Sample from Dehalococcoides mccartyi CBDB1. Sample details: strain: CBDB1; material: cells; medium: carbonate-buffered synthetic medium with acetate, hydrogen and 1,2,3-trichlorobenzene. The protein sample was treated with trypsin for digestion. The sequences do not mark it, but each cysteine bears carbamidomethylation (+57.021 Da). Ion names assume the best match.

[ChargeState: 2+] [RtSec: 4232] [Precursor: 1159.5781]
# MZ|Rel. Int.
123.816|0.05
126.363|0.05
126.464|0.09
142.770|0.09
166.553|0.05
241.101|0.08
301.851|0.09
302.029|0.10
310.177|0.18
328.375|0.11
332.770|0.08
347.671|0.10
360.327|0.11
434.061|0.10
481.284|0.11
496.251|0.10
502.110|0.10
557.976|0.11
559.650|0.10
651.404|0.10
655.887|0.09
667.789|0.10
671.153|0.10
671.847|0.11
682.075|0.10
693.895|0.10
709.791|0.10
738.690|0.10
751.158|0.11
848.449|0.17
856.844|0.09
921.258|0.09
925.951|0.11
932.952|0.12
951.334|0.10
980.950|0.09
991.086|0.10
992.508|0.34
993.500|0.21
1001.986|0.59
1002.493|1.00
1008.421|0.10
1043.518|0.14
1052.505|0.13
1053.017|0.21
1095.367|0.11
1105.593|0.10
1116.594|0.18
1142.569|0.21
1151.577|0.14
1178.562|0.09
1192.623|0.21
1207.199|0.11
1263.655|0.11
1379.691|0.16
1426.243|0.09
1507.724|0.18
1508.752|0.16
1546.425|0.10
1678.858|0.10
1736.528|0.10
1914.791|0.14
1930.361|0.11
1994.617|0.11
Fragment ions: y2+ 310.177, y8+ 848.449, y10+ 992.508, y11+ 1105.593, y12+ 1192.623, y13+ 1263.655, y15+ 1507.724, y21++ 1001.986, y22++ 1052.505, y22-H2O++ 1043.518, internal-PNGGAV 496.251, y21++ 13C 1002.493
Candidates, best first:
1. LTTPNGGAVEDASLGSGPVDAVYK - highly likely, 90%
Theoretical neutral mass: 2317.1438 Da; Backbone bonds with an ion: 9 of 23; Organism: Dehalococcoides mccartyi